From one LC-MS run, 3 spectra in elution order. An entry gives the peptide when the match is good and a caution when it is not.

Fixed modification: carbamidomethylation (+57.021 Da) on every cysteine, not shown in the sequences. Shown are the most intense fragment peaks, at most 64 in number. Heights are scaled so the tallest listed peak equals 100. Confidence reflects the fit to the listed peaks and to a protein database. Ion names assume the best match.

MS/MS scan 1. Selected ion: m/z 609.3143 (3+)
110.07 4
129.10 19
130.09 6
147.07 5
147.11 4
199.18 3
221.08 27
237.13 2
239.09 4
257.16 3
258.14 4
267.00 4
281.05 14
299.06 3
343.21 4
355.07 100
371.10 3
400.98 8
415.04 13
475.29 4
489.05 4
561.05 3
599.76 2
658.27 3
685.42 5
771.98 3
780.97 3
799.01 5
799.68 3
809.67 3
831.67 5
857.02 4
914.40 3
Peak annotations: no assignments
Putative peptide: none found

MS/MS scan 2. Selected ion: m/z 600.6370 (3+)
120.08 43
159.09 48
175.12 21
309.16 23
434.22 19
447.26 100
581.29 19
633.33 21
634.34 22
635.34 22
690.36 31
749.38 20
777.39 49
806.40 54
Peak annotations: no assignments
Putative peptide: unknown

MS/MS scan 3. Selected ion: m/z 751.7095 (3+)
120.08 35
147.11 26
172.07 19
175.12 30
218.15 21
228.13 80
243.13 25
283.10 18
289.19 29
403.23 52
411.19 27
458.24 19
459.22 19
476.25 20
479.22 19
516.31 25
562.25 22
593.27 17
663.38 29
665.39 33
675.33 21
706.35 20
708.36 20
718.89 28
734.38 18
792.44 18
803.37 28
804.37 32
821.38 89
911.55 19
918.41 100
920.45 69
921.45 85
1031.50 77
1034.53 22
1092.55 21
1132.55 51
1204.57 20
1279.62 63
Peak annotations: no assignments
Putative peptide: no reliable match

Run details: Experimental condition: material: biological traces on historical clothing; extract: SDS-PAGE single band, trypsin digest. Peptides were produced with trypsin as the protease. Run on Orbitrap Astral.